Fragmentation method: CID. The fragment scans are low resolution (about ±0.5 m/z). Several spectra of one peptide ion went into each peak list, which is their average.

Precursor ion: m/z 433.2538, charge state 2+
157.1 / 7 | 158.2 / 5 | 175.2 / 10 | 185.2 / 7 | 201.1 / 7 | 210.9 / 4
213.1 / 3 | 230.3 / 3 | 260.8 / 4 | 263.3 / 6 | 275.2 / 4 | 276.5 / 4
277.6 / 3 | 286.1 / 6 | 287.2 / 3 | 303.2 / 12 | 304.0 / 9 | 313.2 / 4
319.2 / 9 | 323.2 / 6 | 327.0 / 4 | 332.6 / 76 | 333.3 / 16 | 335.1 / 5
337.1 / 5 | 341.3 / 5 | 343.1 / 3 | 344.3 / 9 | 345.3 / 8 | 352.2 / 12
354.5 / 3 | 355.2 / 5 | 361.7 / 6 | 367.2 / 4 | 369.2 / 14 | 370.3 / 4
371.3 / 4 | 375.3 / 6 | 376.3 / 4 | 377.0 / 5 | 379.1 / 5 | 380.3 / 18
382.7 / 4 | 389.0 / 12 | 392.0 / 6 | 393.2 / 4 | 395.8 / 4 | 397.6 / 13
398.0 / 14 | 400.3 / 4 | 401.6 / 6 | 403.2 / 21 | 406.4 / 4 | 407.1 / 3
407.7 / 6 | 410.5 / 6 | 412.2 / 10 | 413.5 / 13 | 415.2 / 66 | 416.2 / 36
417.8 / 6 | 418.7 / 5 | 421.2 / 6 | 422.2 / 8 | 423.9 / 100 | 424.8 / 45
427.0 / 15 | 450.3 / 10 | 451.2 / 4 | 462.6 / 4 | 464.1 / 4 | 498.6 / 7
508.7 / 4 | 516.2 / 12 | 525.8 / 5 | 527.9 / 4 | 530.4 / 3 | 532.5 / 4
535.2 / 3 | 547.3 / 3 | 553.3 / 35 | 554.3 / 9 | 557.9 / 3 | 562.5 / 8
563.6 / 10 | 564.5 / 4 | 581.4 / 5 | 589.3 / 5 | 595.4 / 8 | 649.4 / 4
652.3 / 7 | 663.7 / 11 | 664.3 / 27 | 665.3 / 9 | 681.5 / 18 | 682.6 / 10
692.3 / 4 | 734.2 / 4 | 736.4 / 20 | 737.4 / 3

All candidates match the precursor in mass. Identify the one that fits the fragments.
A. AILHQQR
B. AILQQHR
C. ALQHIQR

C
b and y ions that find a matching peak: 7 for A, 6 for B and 12 for C.

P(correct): 0.99
Assignments: 175.2 = y1 | 185.2 = b2 | 303.2 = y2 | 313.2 = b3 | 398.0 = y6++ | 423.9 = precursor-H2O++ | 450.3 = b4 | 451.2 = b4 13C | 553.3 = y4 | 554.3 = y4 13C | 664.3 = y5-NH3 | 665.3 = y5-NH3 13C | 681.5 = y5 | 682.6 = y5 13C